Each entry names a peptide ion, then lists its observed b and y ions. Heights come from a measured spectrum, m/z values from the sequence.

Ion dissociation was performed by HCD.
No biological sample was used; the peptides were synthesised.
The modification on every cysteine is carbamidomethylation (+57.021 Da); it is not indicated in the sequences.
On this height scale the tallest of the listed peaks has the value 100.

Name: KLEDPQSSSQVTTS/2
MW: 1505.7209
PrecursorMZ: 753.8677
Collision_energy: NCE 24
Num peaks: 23
207.098 63 y2
242.186 3 b2
308.145 47 y3
371.229 14 b3
407.214 11 y4
486.256 41 b4
535.272 4 y5
550.765 26 b10²⁺
600.299 54 b11²⁺
622.304 5 y6
650.823 82 b12²⁺
701.346 30 b13²⁺
709.336 7 y7
711.367 21 b6
796.368 7 y8
798.399 18 b7
885.431 20 b8
972.463 9 b9
1021.480 20 y10
1100.522 48 b10
1136.507 7 y11
1199.590 100 b11
1300.638 51 b12

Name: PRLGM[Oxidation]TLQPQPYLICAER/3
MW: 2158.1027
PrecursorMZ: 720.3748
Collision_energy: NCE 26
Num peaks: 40
175.119 1 y1
254.161 2 b2
268.118 1 y4²⁺
286.155 1 b5²⁺
304.162 1 y2
324.660 1 y5²⁺
336.679 3 b6²⁺
367.245 1 b3
375.199 1 y3
381.202 1 y6²⁺
393.221 6 b7²⁺
424.267 1 b4
457.250 28 b8²⁺
462.734 1 y7²⁺
505.776 7 b9²⁺
511.260 23 y8²⁺
535.229 7 y4
569.805 22 b10²⁺
571.302 3 b5
575.290 1 y9²⁺
618.332 2 b11²⁺
623.816 24 y10²⁺
648.313 11 y5
672.350 9 b6
687.845 1 y11²⁺
699.864 2 b12²⁺
756.406 2 b13²⁺
761.397 11 y6
785.434 18 b7
812.948 1 b14²⁺
892.963 1 b15²⁺
913.492 58 b8
924.461 6 y7
1010.545 1 b9
1021.514 100 y8
1138.604 10 b10
1149.572 3 y9
1246.625 29 y10
1374.683 2 y11
1398.720 1 b12

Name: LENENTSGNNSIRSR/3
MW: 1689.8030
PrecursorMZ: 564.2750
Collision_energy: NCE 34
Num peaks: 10
175.119 5 y1
243.134 24 b2
357.177 6 b3
452.241 10 y8²⁺
495.757 20 y9²⁺
546.281 27 y10²⁺
603.303 44 y11²⁺
667.824 24 y12²⁺
724.845 100 y13²⁺
789.367 39 y14²⁺

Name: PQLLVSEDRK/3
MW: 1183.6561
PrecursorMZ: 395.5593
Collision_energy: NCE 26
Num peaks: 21
147.113 7 y1
152.111 20 y2²⁺
209.624 6 y3²⁺
226.119 29 b2
274.145 2 y4²⁺
303.214 11 y2
317.661 40 y5²⁺
339.203 55 b3
367.196 12 y6²⁺
418.241 24 y3
423.738 9 y7²⁺
452.287 75 b4
480.280 29 y8²⁺
544.309 17 y9²⁺
547.283 29 y4
551.355 13 b5
634.315 100 y5
638.387 2 b6
733.384 19 y6
846.468 7 y7
882.457 2 b8

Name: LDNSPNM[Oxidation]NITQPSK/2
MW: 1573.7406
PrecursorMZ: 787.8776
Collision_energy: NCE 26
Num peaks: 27
147.113 4 y1
229.118 8 b2
234.145 4 y2
331.198 100 y3
343.161 9 b3
430.193 16 b4
459.256 8 y4
524.758 1 y9²⁺
527.246 1 b5
560.304 19 y5
573.285 48 y10²⁺
616.801 15 y11²⁺
641.289 1 b6
673.388 3 y6
673.822 14 y12²⁺
731.336 3 y13²⁺
787.431 8 y7
902.367 2 b8
934.466 4 y8
1015.451 6 b9
1048.509 4 y9
1116.499 3 b10
1145.562 44 y10
1232.594 9 y11
1244.558 13 b11
1346.637 1 y12
1428.642 1 b13

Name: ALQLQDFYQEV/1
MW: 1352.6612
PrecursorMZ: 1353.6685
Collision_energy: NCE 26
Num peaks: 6
313.187 50 b3
669.357 32 b6
816.425 100 b7
979.488 85 b8
1107.547 47 b9
1236.589 59 b10

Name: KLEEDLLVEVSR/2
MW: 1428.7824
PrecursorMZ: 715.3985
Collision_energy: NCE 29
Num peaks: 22
175.119 9 y1
242.186 14 b2
262.151 7 y2
361.219 14 y3
371.229 11 b3
490.262 21 y4
500.271 6 b4
589.330 29 y5
615.298 12 b5
651.351 1 y11²⁺
702.414 35 y6
728.383 8 b6
815.499 37 y7
841.467 9 b7
930.525 33 y8
940.535 6 b8
1059.568 39 y9
1069.578 5 b9
1168.646 2 b10
1188.611 100 y10
1255.678 1 b11
1301.695 59 y11

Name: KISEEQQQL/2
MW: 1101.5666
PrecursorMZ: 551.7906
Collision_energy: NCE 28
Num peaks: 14
132.102 32 y1
242.186 34 b2
260.160 40 y2
329.218 24 b3
358.185 39 b6²⁺
388.219 9 y3
422.214 60 b7²⁺
458.261 34 b4
486.243 30 b8²⁺
516.278 4 y4
587.304 59 b5
715.362 99 b6
843.421 100 b7
971.479 45 b8

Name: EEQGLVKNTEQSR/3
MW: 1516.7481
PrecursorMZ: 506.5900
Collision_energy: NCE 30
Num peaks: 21
175.119 6 y1
195.608 1 y3²⁺
259.092 9 b2
262.151 10 y2
310.654 3 y5²⁺
387.151 2 b3
390.210 46 y3
431.723 52 y7²⁺
444.173 1 b4
481.257 47 y8²⁺
519.252 27 y4
537.799 12 y9²⁺
566.309 100 y10²⁺
620.300 28 y5
630.339 24 y11²⁺
656.325 1 b6
694.860 6 y12²⁺
734.343 58 y6
862.438 19 y7
961.506 6 y8
1131.612 1 y10

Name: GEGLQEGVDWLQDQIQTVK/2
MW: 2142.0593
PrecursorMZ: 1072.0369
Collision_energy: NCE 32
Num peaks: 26
147.113 26 y1
187.071 34 b2
244.093 100 b3
246.181 18 y2
347.229 44 y3
357.177 40 b4
475.287 61 y4
485.235 34 b5
588.372 31 y5
614.278 18 b6
671.299 12 b7
716.430 46 y6
770.368 16 b8
831.457 56 y7
959.516 66 y8
1071.474 14 b10
1072.600 83 y9
1184.558 9 b11
1258.679 47 y10
1312.617 3 b12
1373.706 84 y11
1472.774 14 y12
1529.796 58 y13
1555.702 5 b14
1658.838 29 y14
1786.897 6 y15

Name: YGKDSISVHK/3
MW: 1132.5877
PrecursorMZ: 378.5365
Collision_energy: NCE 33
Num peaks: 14
147.113 27 y1
221.092 7 b2
235.640 13 y4²⁺
284.172 100 y2
349.187 5 b3
383.240 17 y3
457.259 6 y8²⁺
464.214 9 b4
470.272 98 y4
485.769 14 y9²⁺
551.246 28 b5
583.356 7 y5
670.388 14 y6
785.415 29 y7